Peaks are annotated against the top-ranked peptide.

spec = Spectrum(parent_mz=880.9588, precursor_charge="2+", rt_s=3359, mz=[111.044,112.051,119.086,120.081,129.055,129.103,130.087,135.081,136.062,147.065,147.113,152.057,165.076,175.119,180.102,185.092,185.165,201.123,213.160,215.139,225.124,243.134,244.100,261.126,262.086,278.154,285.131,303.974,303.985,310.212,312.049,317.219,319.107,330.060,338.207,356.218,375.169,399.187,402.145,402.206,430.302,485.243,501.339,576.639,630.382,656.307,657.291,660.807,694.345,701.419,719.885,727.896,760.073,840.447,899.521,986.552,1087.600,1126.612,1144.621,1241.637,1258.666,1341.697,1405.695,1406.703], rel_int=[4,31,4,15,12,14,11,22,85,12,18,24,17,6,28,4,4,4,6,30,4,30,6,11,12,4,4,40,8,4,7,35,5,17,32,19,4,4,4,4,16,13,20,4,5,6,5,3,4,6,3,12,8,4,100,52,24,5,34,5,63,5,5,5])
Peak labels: 147.113: y1, 317.219: y3, 430.302: y4, 501.339: y5, 630.382: y6, 701.419: y7, 899.521: y9, 986.552: y10, 1087.600: y11, 1144.621: y12, 1258.666: y13, 1405.695: y14, 243.134: b2, 356.218: b3, 129.103: y1-H2O, 130.087: y1-NH3, 1126.612: y12-H2O, 1241.637: y13-NH3, 1341.697: y14-CH4SO, 694.345: y14-H2O^2, 225.124: b2-H2O, 338.207: b3-H2O, 485.243: b4-H2O, 656.307: b6-H2O, 657.291: b6-NH3, 215.139: a2, 185.092: SP internal, 261.126: LM(+15.99) internal, 262.086: M(+15.99)N internal, 319.107: M(+15.99)NG internal, 375.169: LM(+15.99)N internal, 399.187: PTAE internal, 1406.703: y14 M+1
Putative IDs:
1. ELLM(+15.99)NGTSPTAEAIGLK [0.99]
Formula: C75H129N19O27S
Calculated mass: 1759.9026 Da
Cleavages seen: 13 of 16
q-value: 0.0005
Protein: Double-stranded RNA-binding protein Staufen homolog 2 (Stau2, Q8CJ67)
Position in protein: 467-483
Species: Mus musculus
Precursor neutral mass: 1759.903 Da
Residues the ladder does not order: E1-L2, P9-T10, G15-L16

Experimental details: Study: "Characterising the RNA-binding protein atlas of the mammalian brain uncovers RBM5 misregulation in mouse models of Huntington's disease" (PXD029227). The sample was obtained from Mus musculus. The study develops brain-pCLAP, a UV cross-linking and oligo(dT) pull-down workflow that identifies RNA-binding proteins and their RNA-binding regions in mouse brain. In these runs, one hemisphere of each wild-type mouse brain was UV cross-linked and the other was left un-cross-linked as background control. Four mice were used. Experimental condition: material: brain hemisphere dissociated cells; genotype: wild type (R6/2 littermate); treatment: UV cross-linked (254 nm); extract: oligo(dT) pull-down of RNA-bound peptides; method: Q Exactive HF, C18 nanoLC, DDA. enzyme=trypsin. Fragmentation method: HCD.